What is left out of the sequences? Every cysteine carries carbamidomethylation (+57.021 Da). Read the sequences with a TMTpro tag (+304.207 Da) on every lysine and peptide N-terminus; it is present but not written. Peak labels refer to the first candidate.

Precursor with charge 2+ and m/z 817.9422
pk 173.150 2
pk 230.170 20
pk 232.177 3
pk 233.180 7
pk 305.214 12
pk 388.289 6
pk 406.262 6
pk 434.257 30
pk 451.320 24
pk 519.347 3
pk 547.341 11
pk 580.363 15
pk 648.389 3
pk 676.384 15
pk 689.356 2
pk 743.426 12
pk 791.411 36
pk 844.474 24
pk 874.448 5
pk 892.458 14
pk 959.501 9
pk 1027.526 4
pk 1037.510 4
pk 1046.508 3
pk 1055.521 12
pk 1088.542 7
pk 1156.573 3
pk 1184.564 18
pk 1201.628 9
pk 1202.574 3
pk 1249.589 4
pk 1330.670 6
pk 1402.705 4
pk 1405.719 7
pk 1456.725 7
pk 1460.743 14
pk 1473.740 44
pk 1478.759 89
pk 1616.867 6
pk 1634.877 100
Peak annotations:
m/z 451.32: y1 +K
m/z 580.36: y2 +E
m/z 743.43: y3 +Y
m/z 844.47: y4 +T
m/z 959.50: y5 +D
m/z 1088.54: y6 +E
m/z 1201.63: y7 +L
m/z 434.26: b1 +E
m/z 547.34: b2 +L
m/z 676.38: b3 +E
m/z 791.41: b4 +D
m/z 892.46: b5 +T
m/z 1055.52: b6 +Y
m/z 1184.56: b7 +E
m/z 874.45: b5-H2O
m/z 1037.51: b6-H2O
m/z 406.26: a1
m/z 519.35: a2
m/z 648.39: a3
m/z 1027.53: a6
m/z 1156.57: a7
m/z 1634.88: precursor
m/z 305.21: cleaved tag
Rank 1: ELEDTYEK (99%)
Modifications: only the fixed ones | Elemental formula: C60[13C]14H117N11[15N]4O25 | Error: +0.1 ppm | Explained intensity: 63% | Bonds covered: 7 of 7 | Species: Python bivittatus | Observed mass: 1633.870 Da

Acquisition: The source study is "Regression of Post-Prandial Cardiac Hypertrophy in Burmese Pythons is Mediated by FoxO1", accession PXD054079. The analysed material came from Python bivittatus. Sample conditions: material: heart ventricle tissue; mixed: pooled feeding timepoints (TMT multiplex). The protein sample was treated with trypsin for digestion. Spectra were acquired on Q Exactive HF-X. Fragments with a clear isotope pattern were recalculated as singly charged ions.